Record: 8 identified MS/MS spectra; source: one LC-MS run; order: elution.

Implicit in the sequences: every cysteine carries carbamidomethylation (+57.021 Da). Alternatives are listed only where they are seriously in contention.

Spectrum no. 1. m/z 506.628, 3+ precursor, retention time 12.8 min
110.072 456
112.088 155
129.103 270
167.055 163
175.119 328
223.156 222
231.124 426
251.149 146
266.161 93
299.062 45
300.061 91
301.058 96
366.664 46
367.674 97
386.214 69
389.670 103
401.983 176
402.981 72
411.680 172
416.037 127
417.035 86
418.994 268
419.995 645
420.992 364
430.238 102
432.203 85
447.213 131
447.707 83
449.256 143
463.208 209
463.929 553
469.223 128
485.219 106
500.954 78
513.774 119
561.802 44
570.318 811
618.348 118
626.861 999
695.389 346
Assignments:
* 175.119 = y1 +R
* 449.256 = y8++
* 513.774 = y9++ +E
* 570.318 = y10++ +I
* 626.861 = y11++ +I
* 695.389 = y12++ +H
* 463.929 = y12+++
* 266.161 = b2 +KH
* 561.802 = y10-NH3++
* 618.348 = y11-NH3++
* 500.954 = parent-NH3+++
* 223.156 = int. HI-CO
* 251.149 = int. HI
* 110.072 = imm H
* 112.088 = imm R-NH3
Shortlist:
#1 KHIIESAHASLRR, probability 99%
PTMs: none
Molecular formula: C65H112N24O18
Calculated monoisotopic mass: 1516.8586 Da
Explained intensity: 53%
Measured neutral mass: 1516.862 Da

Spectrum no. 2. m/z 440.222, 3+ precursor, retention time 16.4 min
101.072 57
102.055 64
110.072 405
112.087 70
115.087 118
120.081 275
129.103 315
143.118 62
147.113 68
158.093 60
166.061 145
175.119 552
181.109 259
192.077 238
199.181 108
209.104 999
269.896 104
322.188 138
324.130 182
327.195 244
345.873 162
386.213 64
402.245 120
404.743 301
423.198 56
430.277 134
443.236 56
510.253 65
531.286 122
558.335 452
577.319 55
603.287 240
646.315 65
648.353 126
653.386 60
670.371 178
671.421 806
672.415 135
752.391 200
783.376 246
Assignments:
* 175.119 = y1 +R
* 402.245 = y4 +GLG
* 531.286 = y5 +E
* 646.315 = y6 +D
* 783.376 = y7 +H
* 510.253 = y9++ +HV
* 603.287 = y11++ +GE
* 158.093 = y1-NH3
* 143.118 = a2
* 324.130 = int. GEH
* 423.198 = int. GEHV
* 102.055 = imm E
* 110.072 = imm H
* 112.087 = imm R-NH3
Shortlist:
#1 LGEHVHDEGLGR, probability 99%
PTMs: none
Molecular formula: C55H87N19O19
Calculated monoisotopic mass: 1317.6426 Da
Explained intensity: 28%
Measured neutral mass: 1317.644 Da
Probable co-eluting peptide: AHIQALAR, charge 2, m/z 440.26; its peaks: b2 209.104, b3 322.188, y4 430.277, y5 558.335, y6 671.421

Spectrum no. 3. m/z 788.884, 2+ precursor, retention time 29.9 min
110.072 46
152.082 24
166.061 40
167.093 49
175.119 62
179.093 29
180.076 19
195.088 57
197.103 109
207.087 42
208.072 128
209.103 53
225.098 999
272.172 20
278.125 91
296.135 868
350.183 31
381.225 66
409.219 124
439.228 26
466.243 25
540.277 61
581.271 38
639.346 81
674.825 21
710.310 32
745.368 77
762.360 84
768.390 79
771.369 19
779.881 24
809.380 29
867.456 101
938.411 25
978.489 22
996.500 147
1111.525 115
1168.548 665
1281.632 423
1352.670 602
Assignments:
* 175.119 = y1 +R
* 439.228 = y3 +YT
* 540.277 = y4 +T
* 639.346 = y5 +V
* 768.390 = y6 +E
* 867.456 = y7 +V
* 996.500 = y8 +E
* 1111.525 = y9 +D
* 1168.548 = y10 +G
* 1281.632 = y11 +I
* 1352.670 = y12 +A
* 745.368 = y13++ +H
* 225.098 = b2 +SH
* 296.135 = b3 +A
* 409.219 = b4 +I
* 466.243 = b5 +G
* 581.271 = b6 +D
* 710.310 = b7 +E
* 809.380 = b8 +V
* 978.489 = y8-H2O
* 207.087 = b2-H2O
* 278.125 = b3-H2O
* 197.103 = a2
* 381.225 = a4
* 779.881 = parent-H2O++
* 209.103 = int. HA
* 110.072 = imm H
Shortlist:
#1 SHAIGDEVEVTYTR, probability 99%
PTMs: none
Molecular formula: C67H105N19O25
Calculated monoisotopic mass: 1575.7529 Da
Explained intensity: 90%
Measured neutral mass: 1575.753 Da

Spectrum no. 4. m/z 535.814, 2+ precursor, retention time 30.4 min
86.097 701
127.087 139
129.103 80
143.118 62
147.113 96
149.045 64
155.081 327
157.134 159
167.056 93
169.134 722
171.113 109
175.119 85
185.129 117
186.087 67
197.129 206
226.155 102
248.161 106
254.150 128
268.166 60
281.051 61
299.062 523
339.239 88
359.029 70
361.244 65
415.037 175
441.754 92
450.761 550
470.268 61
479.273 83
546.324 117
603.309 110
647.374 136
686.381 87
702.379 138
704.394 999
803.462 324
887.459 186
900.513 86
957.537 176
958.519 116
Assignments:
* 147.113 = y1 +K
* 248.161 = y2 +T
* 361.244 = y3 +L
* 546.324 = y5 +GQ
* 647.374 = y6 +T
* 704.394 = y7 +G
* 803.462 = y8 +V
* 900.513 = y9 +P
* 450.761 = y9++
* 957.537 = y10 +G
* 479.273 = y10++
* 171.113 = b2 +IG
* 268.166 = b3 +P
* 129.103 = y1-H2O
* 686.381 = y7-H2O
* 441.754 = y9-H2O++
* 470.268 = y10-H2O++
* 143.118 = a2
* 127.087 = int. GP-CO
* 155.081 = int. GP
* 169.134 = int. PV-CO
* 186.087 = int. GQ
* 197.129 = int. PV
* 254.150 = int. GPV
* 86.097 = imm L/I
Shortlist:
#1 IGPVGTGQLTK, probability 99%
PTMs: none
Molecular formula: C47H83N13O15
Calculated monoisotopic mass: 1069.6132 Da
Explained intensity: 73%
Measured neutral mass: 1069.613 Da

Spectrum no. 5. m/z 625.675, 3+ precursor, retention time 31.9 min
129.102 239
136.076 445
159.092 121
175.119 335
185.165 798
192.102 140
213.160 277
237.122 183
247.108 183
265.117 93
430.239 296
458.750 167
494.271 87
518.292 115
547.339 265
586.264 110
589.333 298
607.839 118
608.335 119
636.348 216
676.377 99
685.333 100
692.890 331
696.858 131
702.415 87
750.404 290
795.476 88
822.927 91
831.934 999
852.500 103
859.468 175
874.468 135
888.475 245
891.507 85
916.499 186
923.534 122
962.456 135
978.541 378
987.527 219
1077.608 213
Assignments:
* 175.119 = y1 +R
* 547.339 = y4 +PFK
* 676.377 = y5 +E
* 891.507 = y7 +SK
* 978.541 = y8 +S
* 1077.608 = y9 +V
* 607.839 = y10++ +H
* 636.348 = y11++ +G
* 692.890 = y12++ +L
* 750.404 = y13++ +D
* 831.934 = y14++ +Y
* 888.475 = y15++ +L
* 213.160 = b2 +VL
* 822.927 = y14-H2O++
* 185.165 = a2
* 136.076 = imm Y
* 608.335 = y10++ M+1
Shortlist:
#1 VLYDLGHVSSKEPFKR, probability 99%
PTMs: none
Molecular formula: C86H135N23O24
Calculated monoisotopic mass: 1874.0050 Da
Explained intensity: 60%
Measured neutral mass: 1874.003 Da
Probable co-eluting peptide: SSGM(ox)QSDKYGDIAEITR, charge 3, m/z 625.29; its peaks: y4 518.292, y5 589.333, y6 702.415, y8 874.468

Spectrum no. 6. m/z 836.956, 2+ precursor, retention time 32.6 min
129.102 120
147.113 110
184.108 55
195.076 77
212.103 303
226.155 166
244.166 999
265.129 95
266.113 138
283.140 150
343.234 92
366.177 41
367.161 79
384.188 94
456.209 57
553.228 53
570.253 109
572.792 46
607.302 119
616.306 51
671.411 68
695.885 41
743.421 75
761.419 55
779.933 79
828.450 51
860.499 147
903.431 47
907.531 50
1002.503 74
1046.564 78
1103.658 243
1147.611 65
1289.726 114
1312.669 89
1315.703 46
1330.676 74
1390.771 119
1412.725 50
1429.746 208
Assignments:
* 147.113 = y1 +K
* 244.166 = y2 +P
* 343.234 = y3 +V
* 671.411 = y7
* 907.531 = y9 +HV
* 1103.658 = y11 +PV
* 1289.726 = y13 +GE
* 1390.771 = y14 +T
* 695.885 = y14++
* 779.933 = y16++ +PA
* 212.103 = b2 +NP
* 283.140 = b3 +A
* 384.188 = b4 +T
* 570.253 = b6 +GE
* 903.431 = b9 +PVH
* 1002.503 = b10 +V
* 572.792 = b12++ +AA
* 616.306 = b13++ +S
* 1330.676 = b14 +V
* 1429.746 = b15 +V
* 129.102 = y1-H2O
* 226.155 = y2-H2O
* 195.076 = b2-NH3
* 265.129 = b3-H2O
* 266.113 = b3-NH3
* 366.177 = b4-H2O
* 367.161 = b4-NH3
* 553.228 = b6-NH3
* 607.302 = b13-H2O++
* 1312.669 = b14-H2O
* 1412.725 = b15-NH3
* 184.108 = a2
* 456.209 = int. PATGE
Shortlist:
#1 NPATGEPVHVAASVVPK, probability 99%
PTMs: none
Molecular formula: C74H121N21O23
Calculated monoisotopic mass: 1671.8944 Da
Explained intensity: 89%
Measured neutral mass: 1671.897 Da

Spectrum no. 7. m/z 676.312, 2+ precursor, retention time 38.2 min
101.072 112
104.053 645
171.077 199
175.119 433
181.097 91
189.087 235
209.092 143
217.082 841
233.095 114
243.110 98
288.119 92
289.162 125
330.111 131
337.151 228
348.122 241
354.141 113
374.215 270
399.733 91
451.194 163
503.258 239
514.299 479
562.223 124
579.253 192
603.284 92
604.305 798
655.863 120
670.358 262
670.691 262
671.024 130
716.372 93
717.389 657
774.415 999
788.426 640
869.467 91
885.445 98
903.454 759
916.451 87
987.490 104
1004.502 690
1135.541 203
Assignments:
* 175.119 = y1 +R
* 374.215 = y3 +AQ
* 503.258 = y4 +E
* 604.305 = y5 +T
* 717.389 = y6 +L
* 788.426 = y7 +A
* 903.454 = y8 +D
* 1004.502 = y9 +T
* 1135.541 = y10 +M
* 217.082 = b2 +TD
* 348.122 = b3 +M
* 885.445 = y8-H2O
* 330.111 = b3-H2O
* 189.087 = a2
* 233.095 = int. MT
* 288.119 = int. TDA
* 101.072 = imm Q
* 104.053 = imm M
Shortlist:
#1 TDMTDALTEAQR, probability 99%
PTMs: none
Molecular formula: C53H90N16O23S
Calculated monoisotopic mass: 1350.6085 Da
Explained intensity: 63%
Measured neutral mass: 1350.609 Da

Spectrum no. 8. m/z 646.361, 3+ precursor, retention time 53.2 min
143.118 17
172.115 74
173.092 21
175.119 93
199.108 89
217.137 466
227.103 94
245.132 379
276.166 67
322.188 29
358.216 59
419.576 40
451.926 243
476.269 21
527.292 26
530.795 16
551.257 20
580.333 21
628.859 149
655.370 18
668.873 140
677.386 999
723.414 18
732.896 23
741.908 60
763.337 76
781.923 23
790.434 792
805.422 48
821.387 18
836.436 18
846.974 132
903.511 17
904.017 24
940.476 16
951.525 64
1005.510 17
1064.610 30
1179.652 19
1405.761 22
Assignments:
* 175.119 = y1 +R
* 805.422 = y7
* 530.795 = y9++ +VR
* 580.333 = y10++ +V
* 628.859 = y11++ +P
* 677.386 = y12++ +P
* 741.908 = y13++ +E
* 790.434 = y14++ +P
* 527.292 = y14+++
* 846.974 = y15++ +L
* 903.511 = y16++ +L
* 245.132 = b2 +ML
* 358.216 = b3 +L
* 668.873 = y12-NH3++
* 732.896 = y13-H2O++
* 781.923 = y14-NH3++
* 217.137 = a2
* 199.108 = int. PE-CO
* 227.103 = int. PE
* 904.017 = y16++ M+1
Shortlist:
#1 MLLPEPPVVRPGVFTER, probability 99%
PTMs: none
Molecular formula: C89H145N23O23S
Calculated monoisotopic mass: 1936.0604 Da
Explained intensity: 81%
Measured neutral mass: 1936.061 Da
Probable co-eluting peptide: VRGLEPAVELLPDGGDFR, charge 3, m/z 647.34; its peaks: y2 322.188, y5 551.257, b7 723.414, y7 763.337, b9 951.525, b10 1064.610

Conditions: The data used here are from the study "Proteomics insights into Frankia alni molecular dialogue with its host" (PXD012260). The analysed material came from Frankia alni ACN14a. Proteins briefly run into SDS-PAGE, excised as a single band, trypsin-digested; peptides analysed by nanoLC-MS/MS on a Q Exactive HF. Conditions of this sample: strain: ACN14a. Digestion of the proteins employed trypsin.